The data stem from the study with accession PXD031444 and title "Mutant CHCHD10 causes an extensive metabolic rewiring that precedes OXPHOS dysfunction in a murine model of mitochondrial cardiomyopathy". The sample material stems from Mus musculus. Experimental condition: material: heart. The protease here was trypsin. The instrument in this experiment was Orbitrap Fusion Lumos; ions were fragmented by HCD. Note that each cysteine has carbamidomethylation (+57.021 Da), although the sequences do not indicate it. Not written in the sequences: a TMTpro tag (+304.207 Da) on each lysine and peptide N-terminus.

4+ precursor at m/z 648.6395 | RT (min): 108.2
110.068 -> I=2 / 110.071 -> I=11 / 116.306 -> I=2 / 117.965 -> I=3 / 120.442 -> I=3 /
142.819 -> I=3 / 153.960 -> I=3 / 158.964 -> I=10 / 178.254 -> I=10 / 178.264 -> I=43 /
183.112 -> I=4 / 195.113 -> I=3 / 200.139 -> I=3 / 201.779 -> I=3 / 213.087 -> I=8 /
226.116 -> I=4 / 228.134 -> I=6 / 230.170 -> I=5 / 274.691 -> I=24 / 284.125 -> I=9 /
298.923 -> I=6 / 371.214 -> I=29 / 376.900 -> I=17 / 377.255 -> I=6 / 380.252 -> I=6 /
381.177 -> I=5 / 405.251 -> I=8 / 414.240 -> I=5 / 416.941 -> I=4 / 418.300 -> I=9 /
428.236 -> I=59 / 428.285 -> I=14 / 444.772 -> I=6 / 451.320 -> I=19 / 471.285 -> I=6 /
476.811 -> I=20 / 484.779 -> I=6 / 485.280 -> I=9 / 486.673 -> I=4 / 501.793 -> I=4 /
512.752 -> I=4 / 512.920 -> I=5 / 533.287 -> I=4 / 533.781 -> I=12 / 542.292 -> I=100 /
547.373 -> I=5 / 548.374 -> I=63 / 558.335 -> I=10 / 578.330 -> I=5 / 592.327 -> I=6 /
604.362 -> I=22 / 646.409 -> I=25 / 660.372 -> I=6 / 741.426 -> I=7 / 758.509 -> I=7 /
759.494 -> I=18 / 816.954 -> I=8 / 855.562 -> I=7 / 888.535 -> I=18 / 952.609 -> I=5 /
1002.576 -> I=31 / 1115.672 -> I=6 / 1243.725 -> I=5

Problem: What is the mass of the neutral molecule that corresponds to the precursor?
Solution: By the relation M = (m/z − 1.00728) × 4, M is 2590.529 Da.

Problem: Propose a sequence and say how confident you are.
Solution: LLDLENIQIPDAPPPIPK, confident, 99%

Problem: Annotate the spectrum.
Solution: y2^2 274.691 | PDA internal 284.125 | PDAP internal 381.177 | PPPI internal 405.251 | b1 418.300 | y5^2 428.285 | y1 451.320 | y6^2 476.811 | y2 548.374 | b3 646.409 | y4 758.509 | b4 759.494 | y5 855.562 | b5 888.535 | y6 952.609 | b6 1002.576 | b7 1115.672 | b8 1243.725

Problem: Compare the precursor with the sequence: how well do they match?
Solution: The mass error is +2.2 ppm, as the calculated m/z is 648.6381.

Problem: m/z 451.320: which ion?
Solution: The peak at m/z 451.320 is y1: the last residue (K), charge 1+.

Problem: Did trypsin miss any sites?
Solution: Zero missed sites.